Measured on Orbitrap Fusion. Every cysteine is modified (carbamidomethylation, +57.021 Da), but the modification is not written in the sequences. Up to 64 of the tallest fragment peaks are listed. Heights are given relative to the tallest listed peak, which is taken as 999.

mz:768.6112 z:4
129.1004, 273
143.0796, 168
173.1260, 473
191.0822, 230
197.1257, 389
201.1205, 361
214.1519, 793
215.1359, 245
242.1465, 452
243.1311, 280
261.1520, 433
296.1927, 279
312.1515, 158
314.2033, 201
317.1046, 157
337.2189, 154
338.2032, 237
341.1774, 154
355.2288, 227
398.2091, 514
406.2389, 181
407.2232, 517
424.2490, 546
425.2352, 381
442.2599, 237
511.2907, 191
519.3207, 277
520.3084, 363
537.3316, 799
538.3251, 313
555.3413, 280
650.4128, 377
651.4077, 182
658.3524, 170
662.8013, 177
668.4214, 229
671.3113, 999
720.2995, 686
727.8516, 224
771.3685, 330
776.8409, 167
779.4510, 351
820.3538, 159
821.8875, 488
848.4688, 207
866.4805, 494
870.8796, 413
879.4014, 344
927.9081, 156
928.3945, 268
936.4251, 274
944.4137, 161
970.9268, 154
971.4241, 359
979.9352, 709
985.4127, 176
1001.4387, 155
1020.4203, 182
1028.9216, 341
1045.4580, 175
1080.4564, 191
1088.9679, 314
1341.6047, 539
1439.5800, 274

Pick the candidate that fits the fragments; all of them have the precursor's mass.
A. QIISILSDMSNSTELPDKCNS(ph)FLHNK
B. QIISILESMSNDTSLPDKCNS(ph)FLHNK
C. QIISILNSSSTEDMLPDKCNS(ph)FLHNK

Answer: B
b and y ions matched in the spectrum: 12 for A, 17 for B and 12 for C.

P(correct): 0.99
Peak annotations:
  129.1004 y1-H2O+
  173.1260 int(IS-CO)
  201.1205 int(IS)
  214.1519 a2+
  215.1359 int(LE-CO)
  242.1465 b2+
  243.1311 int(LE)
  261.1520 y2+
  296.1927 int(IIS-H2O)
  314.2033 int(IIS)
  317.1046 int(SND)
  337.2189 b3-H2O+
  338.2032 b3-NH3+
  341.1774 int(PDK)
  355.2288 b3+
  398.2091 y3+
  424.2490 b4-H2O+
  425.2352 b4-NH3+
  442.2599 b4+
  511.2907 y4+
  537.3316 b5-H2O+
  555.3413 b5+
  650.4128 b6-H2O+
  651.4077 b6-H2O+ M+1
  658.3524 y5+
  668.4214 b6+
  671.3113 y11-H3PO4++
  720.2995 y11++
  727.8516 y12-H3PO4++
  771.3685 y13-H3PO4++
  776.8409 y12++
  779.4510 b7-H2O+
  820.3538 y13++
  821.8875 y14-H3PO4++
  866.4805 b8-H2O+
  870.8796 y14++
  879.4014 y15-H3PO4++
  928.3945 y15++
  936.4251 y16-H3PO4++
  979.9352 y17-H3PO4++
  985.4127 y16++
  1001.4387 y8-H3PO4+
  1020.4203 y17-NH3++
  1028.9216 y17++
  1045.4580 y18-H3PO4++
  1088.9679 y19-H3PO4++
  1341.6047 y11-H3PO4+
  1439.5800 y11+